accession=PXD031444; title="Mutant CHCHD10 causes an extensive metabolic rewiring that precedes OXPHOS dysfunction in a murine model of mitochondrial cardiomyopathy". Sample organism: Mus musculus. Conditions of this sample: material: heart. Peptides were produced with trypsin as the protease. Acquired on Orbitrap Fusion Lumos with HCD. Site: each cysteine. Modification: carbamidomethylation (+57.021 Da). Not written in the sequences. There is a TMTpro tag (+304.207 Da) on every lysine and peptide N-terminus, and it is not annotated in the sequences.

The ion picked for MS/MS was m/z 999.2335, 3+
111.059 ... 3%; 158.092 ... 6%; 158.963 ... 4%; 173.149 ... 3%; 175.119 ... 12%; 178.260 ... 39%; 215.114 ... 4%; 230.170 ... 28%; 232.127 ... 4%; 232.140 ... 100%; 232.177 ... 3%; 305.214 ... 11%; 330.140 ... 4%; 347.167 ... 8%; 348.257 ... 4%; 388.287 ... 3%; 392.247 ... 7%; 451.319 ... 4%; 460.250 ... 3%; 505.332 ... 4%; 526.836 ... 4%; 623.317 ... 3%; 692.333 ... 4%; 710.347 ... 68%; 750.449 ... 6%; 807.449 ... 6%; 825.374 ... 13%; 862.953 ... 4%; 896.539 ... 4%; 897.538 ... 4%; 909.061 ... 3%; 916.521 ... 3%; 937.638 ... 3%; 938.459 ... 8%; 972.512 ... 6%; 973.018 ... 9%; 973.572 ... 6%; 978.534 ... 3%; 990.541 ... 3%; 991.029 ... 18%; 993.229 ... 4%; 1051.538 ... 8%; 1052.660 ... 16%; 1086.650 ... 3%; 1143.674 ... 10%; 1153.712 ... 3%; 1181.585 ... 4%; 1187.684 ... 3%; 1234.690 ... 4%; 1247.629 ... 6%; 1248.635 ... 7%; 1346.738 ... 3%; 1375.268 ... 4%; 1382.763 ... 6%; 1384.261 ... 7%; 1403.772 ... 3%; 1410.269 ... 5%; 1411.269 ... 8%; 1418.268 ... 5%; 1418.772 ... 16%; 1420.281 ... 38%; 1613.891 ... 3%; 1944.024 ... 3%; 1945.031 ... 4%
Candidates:
1. SLKDTTEKELLDSYIDGR (prob. 99%)
Modified residues: only the fixed ones
Formula: C113[13C]21H222N26[15N]6O43
Calculated mass: 2994.6695 Da
Error: +3.1 ppm
Backbone bonds with an ion: 14 of 17
Protein: Prothrombin (F2, P19221)
Taxon: Mus musculus
Ion assignments: 232.140 is y2, 710.347 is y6, 1052.660 is b4, 825.374 is y7, 175.119 is y1, 305.214 is cleaved tag, 1143.674 is b12^2, 973.018 is y14^2 M+1, 1411.269 is b17^2, 1051.538 is y9, 347.167 is y3, 938.459 is y8, 392.247 is b1, 158.092 is y1-17, 1382.763 is b16^2, 972.512 is y14^2, 215.114 is y2-17, 330.140 is y3-17, 993.229 is precursor-18^3, 505.332 is b2, 692.333 is y6-18, 862.953 is y12-17^2, 1945.031 is y14 M+1, 526.836 is b4^2, 937.638 is b3, 1944.024 is y14, 460.250 is y4, 623.317 is y5, 1153.712 is b5